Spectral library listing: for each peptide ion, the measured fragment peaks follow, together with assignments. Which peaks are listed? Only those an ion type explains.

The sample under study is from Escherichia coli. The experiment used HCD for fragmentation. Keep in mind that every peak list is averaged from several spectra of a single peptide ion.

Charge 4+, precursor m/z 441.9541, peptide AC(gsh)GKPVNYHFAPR
1100.564 0.161 (y9);
904.443 0.400 (y7);
790.397 0.159 (y6);
643.346 0.158 (y11++);
627.336 0.350 (y5);
550.786 1.000 (y9++);
502.260 0.190 (y8++);
490.279 0.821 (y4);
452.724 0.215 (y7++);
395.702 0.117 (y6++);
367.528 0.153 (y9+++);
343.210 0.395 (y3);
314.172 0.677 (y5++);
311.172 0.159 (PVN internal);
272.171 0.206 (y2);
255.144 0.119 (y2-NH3);
175.119 0.233 (y1);
136.076 0.289 (immonium Y)
Est. probability: 0.99

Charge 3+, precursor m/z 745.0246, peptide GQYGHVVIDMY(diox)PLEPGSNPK
1100.523 0.102 (b10);
969.482 0.224 (b9);
938.495 0.534 (y9);
854.451 0.084 (b8);
842.436 0.074 (y8 isotope);
841.444 0.142 (y8);
824.409 0.067 (y8-NH3);
741.371 0.136 (b7);
728.359 0.224 (y7);
710.347 0.139 (y7-H2O);
642.300 0.145 (b6);
614.306 0.084 (a6);
599.316 1.000 (y6);
582.291 0.066 (y6-NH3);
581.303 0.066 (y6-H2O);
543.230 0.060 (b5);
502.262 0.078 (y5);
469.752 0.182 (y9++);
341.184 0.115 (y3-NH3);
300.161 0.075 (y6++);
244.165 0.147 (y2);
186.088 0.068 (b2)
Est. probability: 0.99

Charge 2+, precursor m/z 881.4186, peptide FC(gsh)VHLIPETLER
1206.692 0.158 (y10);
1107.615 0.395 (y9);
1018.459 0.127 (b6);
970.560 0.463 (y8);
905.359 0.092 (b5);
872.415 0.146 (prec-H2O++);
857.472 0.543 (y7);
745.383 0.349 (y6 isotope);
744.390 1.000 (y6);
518.287 0.111 (y4);
175.120 0.196 (y1)
Est. probability: 0.99

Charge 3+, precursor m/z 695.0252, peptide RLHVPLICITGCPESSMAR
932.556 0.034 (b8);
829.543 0.133 (b7);
801.550 0.039 (a7);
777.356 1.000 (y7);
760.329 0.037 (y7-NH3);
716.460 0.109 (b6);
688.467 0.025 (a6);
680.302 0.083 (y6);
564.842 0.040 (b10-H2O++);
551.260 0.155 (y5);
506.321 0.274 (b4);
478.328 0.088 (a4);
466.779 0.107 (b8++);
464.229 0.031 (y4);
415.275 0.061 (b7++);
407.253 0.046 (b3);
389.182 0.144 (y7++);
358.732 0.089 (b6++);
302.190 0.048 (b5++);
227.102 0.048 (PE internal);
215.139 0.100 (IT internal);
211.144 0.077 (PL internal);
199.108 0.042 (PE-CO internal);
197.129 0.037 (VP internal);
183.149 0.060 (PL-CO internal);
175.119 0.053 (y1);
159.077 0.022 (TG internal)
Est. probability: 0.99